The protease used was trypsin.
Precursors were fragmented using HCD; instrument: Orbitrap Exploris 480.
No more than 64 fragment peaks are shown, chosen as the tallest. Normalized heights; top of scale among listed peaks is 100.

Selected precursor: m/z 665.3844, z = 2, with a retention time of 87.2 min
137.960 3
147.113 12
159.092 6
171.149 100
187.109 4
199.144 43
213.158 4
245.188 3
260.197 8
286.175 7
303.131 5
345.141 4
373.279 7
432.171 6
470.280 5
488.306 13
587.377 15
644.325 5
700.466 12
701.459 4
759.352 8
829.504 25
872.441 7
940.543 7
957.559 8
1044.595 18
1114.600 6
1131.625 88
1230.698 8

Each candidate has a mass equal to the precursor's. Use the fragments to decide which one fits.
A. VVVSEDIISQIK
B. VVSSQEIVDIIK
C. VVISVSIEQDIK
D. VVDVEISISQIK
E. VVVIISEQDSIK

The answer is B, VVSSQEIVDIIK. Series b and y, matched ions: 6 for A, 13 for B, 5 for C, 5 for D and 5 for E.

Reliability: 99%
Marked peaks: {"a2+": 171.15, "y10+": 1131.63, "b2+": 199.14, "y7+": 829.50, "y9+": 1044.60, "y5+": 587.38, "y4+": 488.31, "y1+": 147.11, "y6+": 700.47, "y11+": 1230.70, "y2+": 260.20, "y8+": 957.56, "y3+": 373.28, "y8-NH3+": 940.54, "b3+": 286.18, "SSQE internal": 432.17, "y10-NH3+": 1114.60, "y8-H2O++": 470.28, "SSQ internal": 303.13, "VS internal": 187.11, "IV internal": 213.16, "SQE internal": 345.14}